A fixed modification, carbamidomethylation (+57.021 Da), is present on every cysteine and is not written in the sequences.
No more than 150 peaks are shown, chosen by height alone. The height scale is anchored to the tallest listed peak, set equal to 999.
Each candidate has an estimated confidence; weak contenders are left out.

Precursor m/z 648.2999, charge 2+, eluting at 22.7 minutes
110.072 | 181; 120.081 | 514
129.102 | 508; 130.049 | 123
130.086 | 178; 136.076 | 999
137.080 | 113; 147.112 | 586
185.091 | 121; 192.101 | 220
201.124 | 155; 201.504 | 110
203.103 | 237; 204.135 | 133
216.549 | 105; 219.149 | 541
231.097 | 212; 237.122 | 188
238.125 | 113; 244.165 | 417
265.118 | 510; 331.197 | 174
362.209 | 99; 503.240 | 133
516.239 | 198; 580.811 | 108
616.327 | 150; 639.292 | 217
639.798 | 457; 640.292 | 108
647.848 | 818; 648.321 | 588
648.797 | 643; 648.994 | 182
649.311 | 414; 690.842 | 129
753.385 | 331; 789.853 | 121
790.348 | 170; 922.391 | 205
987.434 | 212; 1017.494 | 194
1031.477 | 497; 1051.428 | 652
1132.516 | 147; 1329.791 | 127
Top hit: YTYDHLGDSPK
Estimated confidence: very strong, 99%
Modifications: none
Calculated monoisotopic mass: 1294.5830 Da
Share of listed intensity explained: 42%
Backbone bonds with an ion: 8 of 10
Protein match: NADH-ubiquinone oxidoreductase 75 kDa subunit, mitochondrial (NDUFS1, P28331)
Location: 440-450
Taxon: Homo sapiens
Order taken from the database: Y3-D4, G7-D8
Assignments: 147.112 = y1, 244.165 = y2, 331.197 = y3, 503.240 = y5, 616.327 = y6, 753.385 = y7, 1031.477 = y9, 516.239 = y9 2+, 1132.516 = y10, 265.118 = b2, 129.102 = y1-H2O, 130.086 = y1-NH3, 237.122 = a2, 639.292 = precursor-H2O 2+, 185.091 = int(SP), 110.072 = imm(H), 136.076 = imm(Y), 137.080 = imm(Y) M+1

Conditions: The sample was taken from Homo sapiens. Experimental condition: method: Q Exactive, LC-MS/MS. The fragmentation method was HCD.